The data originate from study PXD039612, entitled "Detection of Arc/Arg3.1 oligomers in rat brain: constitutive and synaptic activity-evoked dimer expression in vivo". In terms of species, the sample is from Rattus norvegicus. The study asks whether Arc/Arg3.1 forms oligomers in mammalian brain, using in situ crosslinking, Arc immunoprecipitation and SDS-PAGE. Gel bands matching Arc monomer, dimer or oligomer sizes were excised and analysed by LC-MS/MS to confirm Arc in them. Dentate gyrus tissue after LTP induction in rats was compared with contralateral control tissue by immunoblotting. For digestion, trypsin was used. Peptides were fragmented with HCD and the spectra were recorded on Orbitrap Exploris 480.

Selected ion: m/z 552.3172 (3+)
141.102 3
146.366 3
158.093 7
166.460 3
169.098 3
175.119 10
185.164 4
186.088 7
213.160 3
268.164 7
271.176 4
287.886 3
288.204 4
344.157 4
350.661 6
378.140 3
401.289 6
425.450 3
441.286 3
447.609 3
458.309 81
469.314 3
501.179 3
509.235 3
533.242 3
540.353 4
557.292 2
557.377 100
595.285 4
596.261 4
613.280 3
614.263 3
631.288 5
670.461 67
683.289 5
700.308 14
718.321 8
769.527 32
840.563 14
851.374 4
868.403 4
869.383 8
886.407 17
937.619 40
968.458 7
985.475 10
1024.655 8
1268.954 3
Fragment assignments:
m/z 141.102: PA-CO internal
m/z 158.093: a2
m/z 169.098: PA internal
m/z 175.119: y1
m/z 185.164: VI-CO internal
m/z 186.088: b2
m/z 213.160: VI internal
m/z 268.164: PAV internal
m/z 271.176: y2-NH3
m/z 288.204: y2
m/z 344.157: b4
m/z 401.289: y3
m/z 441.286: y4-NH3
m/z 458.309: y4
m/z 469.314: y9 2+
m/z 501.179: b5-NH3
m/z 540.353: y5-NH3
m/z 557.377: y5
m/z 613.280: b6-H2O
m/z 614.263: b6-NH3
m/z 631.288: b6
m/z 670.461: y6
m/z 700.308: b7-H2O
m/z 718.321: b7
m/z 769.527: y7
m/z 840.563: y8
m/z 868.403: b9-H2O
m/z 869.383: b9-NH3
m/z 886.407: b9
m/z 937.619: y9
m/z 968.458: b10-NH3
m/z 985.475: b10
m/z 1024.655: y10
Best candidate: NAGTC[Propionamide]LSPAVIVGLLR (confidence 0.75)
Neutral mass: 1653.930 Da